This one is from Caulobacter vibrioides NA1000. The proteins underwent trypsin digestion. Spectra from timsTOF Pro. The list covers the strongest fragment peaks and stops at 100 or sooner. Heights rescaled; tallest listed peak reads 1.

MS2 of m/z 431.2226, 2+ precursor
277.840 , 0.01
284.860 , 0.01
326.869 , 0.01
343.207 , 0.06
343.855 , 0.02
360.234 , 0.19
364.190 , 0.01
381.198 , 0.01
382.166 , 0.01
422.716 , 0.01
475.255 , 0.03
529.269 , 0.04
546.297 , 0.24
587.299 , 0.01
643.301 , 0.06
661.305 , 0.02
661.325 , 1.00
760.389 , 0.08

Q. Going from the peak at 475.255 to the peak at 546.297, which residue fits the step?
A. The gap equals 71.042 and corresponds to alanine (A), which has a residue mass of 71.037.

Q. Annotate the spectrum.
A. 360.234 [y3] | 475.255 [y4] | 546.297 [y5] | 661.325 [y6] | 760.389 [y7] | 343.207 [y3-NH3] | 529.269 [y5-NH3] | 422.716 [precursor-NH3(2+)]

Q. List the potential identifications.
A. TVDADGKR (0.99)

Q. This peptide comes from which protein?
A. Probable glycine dehydrogenase (decarboxylating) subunit 1 (gcvPA, B8H4V4), residues 296 to 303.